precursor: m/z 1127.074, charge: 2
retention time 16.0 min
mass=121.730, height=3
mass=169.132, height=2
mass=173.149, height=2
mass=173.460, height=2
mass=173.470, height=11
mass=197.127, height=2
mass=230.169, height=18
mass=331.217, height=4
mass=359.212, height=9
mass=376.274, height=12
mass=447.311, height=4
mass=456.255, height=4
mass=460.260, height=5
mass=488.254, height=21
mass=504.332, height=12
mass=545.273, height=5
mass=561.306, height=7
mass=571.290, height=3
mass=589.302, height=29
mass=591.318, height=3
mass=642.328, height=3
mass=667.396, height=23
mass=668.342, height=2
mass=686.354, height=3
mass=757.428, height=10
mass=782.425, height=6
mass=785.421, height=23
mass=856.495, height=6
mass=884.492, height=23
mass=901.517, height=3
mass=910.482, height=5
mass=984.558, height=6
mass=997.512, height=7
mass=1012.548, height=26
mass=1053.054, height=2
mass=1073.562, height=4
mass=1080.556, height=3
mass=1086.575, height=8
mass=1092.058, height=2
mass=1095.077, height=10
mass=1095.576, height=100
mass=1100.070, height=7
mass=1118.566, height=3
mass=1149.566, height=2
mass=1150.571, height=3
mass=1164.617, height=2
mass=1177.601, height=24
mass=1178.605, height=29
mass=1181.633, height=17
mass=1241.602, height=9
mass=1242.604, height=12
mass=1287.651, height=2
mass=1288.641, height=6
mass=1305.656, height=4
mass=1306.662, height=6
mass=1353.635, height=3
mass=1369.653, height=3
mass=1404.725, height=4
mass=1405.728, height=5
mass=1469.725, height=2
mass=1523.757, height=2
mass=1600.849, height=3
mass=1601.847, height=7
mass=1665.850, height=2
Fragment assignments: 376.274: y1 +K[TMT6plex], 447.311: y2 +A, 504.332: y3 +G, 667.396: y4 +Y, 782.425: y5 +D, 910.482: y6 +Q, 997.512: y7 +S, 1241.602: y9 +PM[Oxidation], 1369.653: y10 +Q, 359.212: b1 +[TMT6plex]-E, 488.254: b2 +E, 589.302: b3 +T, 686.354: b4 +P, 785.421: b5 +V, 884.492: b6 +V, 1012.548: b7 +Q, 1080.556: y8-CH4SO, 1177.601: y9-CH4SO, 1305.656: y10-CH4SO, 1404.725: y11-CH4SO, 1600.849: y13-CH4SO, 571.290: b3-H2O, 668.342: b4-H2O, 331.217: a1, 460.260: a2, 561.306: a3, 757.428: a5, 856.495: a6, 984.558: a7, 1095.077: p-CH4SO^2+, 1118.566: p-NH3^2+, 169.132: PV-CO internal, 197.127: PV internal, 230.169: whole tag, 1178.605: y9-CH4SO 13C, 1242.604: y9 13C, 1306.662: y10-CH4SO 13C, 1405.728: y11-CH4SO 13C
Likeliest peptide: [TMT6plex]-EETPVVQPM[Oxidation]SQDYGAK[TMT6plex] (confident, 99%)
Modifications: a TMT 6/10/11-plex tag on the N-terminus, oxidation on M9 and a TMT 6/10/11-plex tag on K16; Elemental formula: C92[13C]8H159N21[15N]2O33S; Calculated mass: 2252.1400 Da; Share of listed intensity explained: 65%; Backbone bonds with an ion: 14 of 15; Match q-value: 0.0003; From protein: 40S ribosomal protein S3 (CTHT_0026360, G0S6I7); Location: 218-233; Stretches of unproven order: P8-M9

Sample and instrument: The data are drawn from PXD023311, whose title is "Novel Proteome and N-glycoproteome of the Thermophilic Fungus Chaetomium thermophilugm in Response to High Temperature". Biological source: Thermochaetoides thermophila. Recorded for this sample: strain: CGMCC 3.17990; material: mycelium; medium: CCM medium; time: 3 days growth; temperature: 30, 50 and 55 °C mixed in one TMT set; fraction: 8. Peptides were produced with trypsin as the protease. Which instrument and fragmentation? Q Exactive Plus and HCD.